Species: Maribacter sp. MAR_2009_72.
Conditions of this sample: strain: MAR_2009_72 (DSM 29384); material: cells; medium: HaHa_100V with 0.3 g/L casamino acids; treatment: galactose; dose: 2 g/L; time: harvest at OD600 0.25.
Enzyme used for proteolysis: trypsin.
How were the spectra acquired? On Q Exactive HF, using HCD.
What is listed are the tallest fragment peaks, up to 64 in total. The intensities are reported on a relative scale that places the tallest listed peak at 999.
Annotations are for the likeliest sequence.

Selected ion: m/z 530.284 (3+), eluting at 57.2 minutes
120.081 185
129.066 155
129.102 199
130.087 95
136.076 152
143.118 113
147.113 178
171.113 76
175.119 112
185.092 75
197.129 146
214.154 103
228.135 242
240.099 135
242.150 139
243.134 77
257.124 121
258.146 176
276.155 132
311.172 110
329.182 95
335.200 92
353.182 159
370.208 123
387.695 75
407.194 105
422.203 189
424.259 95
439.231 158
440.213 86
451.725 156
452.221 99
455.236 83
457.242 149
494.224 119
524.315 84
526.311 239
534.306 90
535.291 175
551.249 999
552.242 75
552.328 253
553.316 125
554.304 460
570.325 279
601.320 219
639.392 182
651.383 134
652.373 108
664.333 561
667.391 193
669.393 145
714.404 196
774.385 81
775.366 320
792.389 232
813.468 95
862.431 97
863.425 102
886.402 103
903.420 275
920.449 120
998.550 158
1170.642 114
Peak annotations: 147.113: y1 +K; 276.155: y2 +E; 407.194: y3 +M; 494.224: y4 +S; 551.249: y5 +G; 664.333: y6 +I; 792.389: y7 +Q; 920.449: y8 +Q; 242.150: b2 +QL; 370.208: b3 +Q; 457.242: b4 +S; 570.325: b5 +L; 669.393: b6 +V; 129.102: y1-18; 130.087: y1-17; 258.146: y2-18; 774.385: y7-18; 775.366: y7-17; 387.695: y7-18^2; 903.420: y8-17; 451.725: y8-18^2; 601.320: y11-18^2; 353.182: b3-17; 439.231: b4-18; 440.213: b4-17; 651.383: b6-18; 214.154: a2; 143.118: internal IG-28; 171.113: internal IG; 228.135: internal VQ; 257.124: internal QQ; 311.172: internal LQS-18; 329.182: internal LQS
Best candidate: QLQSLVQQIGSMEK, probability 99%
Monoisotopic mass: 1587.8290 Da; Intensity explained: 59%; Cleavages seen: 12 of 13; Protein match: Peptidylprolyl isomerase (CJ263_01550, A0A223VAT7); Protein positions: 111-124; Precursor neutral mass: 1587.830 Da; Order not fixed by the main ion series: Q1-L2